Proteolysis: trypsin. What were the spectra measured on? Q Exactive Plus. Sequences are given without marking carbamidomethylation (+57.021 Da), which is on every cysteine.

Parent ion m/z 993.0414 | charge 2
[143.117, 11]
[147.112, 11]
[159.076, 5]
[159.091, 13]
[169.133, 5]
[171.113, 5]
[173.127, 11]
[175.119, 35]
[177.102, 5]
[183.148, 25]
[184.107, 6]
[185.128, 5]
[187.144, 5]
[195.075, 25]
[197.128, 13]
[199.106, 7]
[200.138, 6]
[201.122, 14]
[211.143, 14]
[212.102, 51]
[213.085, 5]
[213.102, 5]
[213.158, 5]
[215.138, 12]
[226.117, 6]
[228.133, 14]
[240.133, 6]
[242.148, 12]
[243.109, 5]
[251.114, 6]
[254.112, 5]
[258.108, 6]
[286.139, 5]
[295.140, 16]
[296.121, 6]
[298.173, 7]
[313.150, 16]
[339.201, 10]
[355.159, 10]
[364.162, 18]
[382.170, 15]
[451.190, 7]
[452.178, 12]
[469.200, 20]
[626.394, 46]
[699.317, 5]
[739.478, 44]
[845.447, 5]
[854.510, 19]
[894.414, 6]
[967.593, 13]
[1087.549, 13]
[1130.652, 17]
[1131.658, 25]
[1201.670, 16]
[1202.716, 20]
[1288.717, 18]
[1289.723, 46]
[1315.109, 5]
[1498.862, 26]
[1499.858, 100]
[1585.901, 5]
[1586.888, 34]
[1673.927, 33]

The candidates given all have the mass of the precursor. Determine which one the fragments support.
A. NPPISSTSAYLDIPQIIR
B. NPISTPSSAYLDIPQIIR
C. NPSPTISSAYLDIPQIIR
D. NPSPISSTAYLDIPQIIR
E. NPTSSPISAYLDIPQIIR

Choose E, NPTSSPISAYLDIPQIIR.

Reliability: near certain, 99%
Peak annotations:
b(2) 212.102
y(5) 626.394
y(6) 739.478
y(1) 175.119
y(13) 1498.862
b(2)-NH3 195.075
b(5)-H2O 469.200
y(7) 854.510
y(11) 1288.717
y(9) 1130.652
b(3) 313.150
b(3)-H2O 295.140
b(4)-H2O 382.170
y(8) 967.593
internal-IPQ 339.201
internal-SPI 298.173
b(3)-NH3 296.121
a(2) 184.107
internal-PTS 286.139
y(14) 1585.901